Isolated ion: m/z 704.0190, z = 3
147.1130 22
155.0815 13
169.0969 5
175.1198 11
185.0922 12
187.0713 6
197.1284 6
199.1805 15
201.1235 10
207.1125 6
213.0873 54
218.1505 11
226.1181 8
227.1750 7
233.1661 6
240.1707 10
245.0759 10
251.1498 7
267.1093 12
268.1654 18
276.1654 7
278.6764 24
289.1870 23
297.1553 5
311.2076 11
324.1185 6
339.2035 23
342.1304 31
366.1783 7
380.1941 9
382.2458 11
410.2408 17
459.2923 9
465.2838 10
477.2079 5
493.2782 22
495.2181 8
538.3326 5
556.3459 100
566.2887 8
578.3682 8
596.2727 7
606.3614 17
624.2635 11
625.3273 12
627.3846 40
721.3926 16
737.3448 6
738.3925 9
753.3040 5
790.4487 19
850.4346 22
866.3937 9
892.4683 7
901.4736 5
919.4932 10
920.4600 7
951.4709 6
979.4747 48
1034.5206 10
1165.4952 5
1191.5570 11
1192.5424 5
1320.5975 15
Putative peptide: LLEHIDEEPDEYAPGIAAK
Confidence: 99%
Runners-up: none
Molecular formula: C94H144N22O33
Calculated monoisotopic mass: 2109.0266 Da
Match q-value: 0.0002
Species: Caenorhabditis elegans
Precursor neutral mass: 2109.035 Da
Peak labels: y(1) = 147.1130; int(PG) = 155.0815; int(AP) = 169.0969; int(PD-CO) = 185.0922; a(2) = 199.1805; y(2)-NH3 = 201.1235; int(PD) = 213.0873; y(2) = 218.1505; int(APG) = 226.1181; b(2) = 227.1750; int(DE) = 245.0759; int(HI) = 251.1498; int(EH) = 267.1093; int(PGI) = 268.1654; y(6)(2+) = 278.6764; y(3) = 289.1870; int(EPD-H2O) = 324.1185; int(APGI) = 339.2035; int(EPD) = 342.1304; int(HID) = 366.1783; int(LEH) = 380.1941; int(PGIAA) = 410.2408; y(5) = 459.2923; a(4) = 465.2838; b(4) = 493.2782; int(EHID) = 495.2181; y(6) = 556.3459; y(11)(2+) = 566.2887; a(5) = 578.3682; b(5) = 606.3614; y(7) = 627.3846; b(6) = 721.3926; y(8) = 790.4487; b(7) = 850.4346; y(9)-H2O = 901.4736; y(9) = 919.4932; b(8) = 979.4747; y(10) = 1034.5206; b(10) = 1191.5570; b(11) = 1320.5975

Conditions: Organisms in this study: Caenorhabditis elegans and Homo sapiens. Proteins were digested with trypsin. Acquisition details: instrument Q Exactive HF, fragmentation HCD.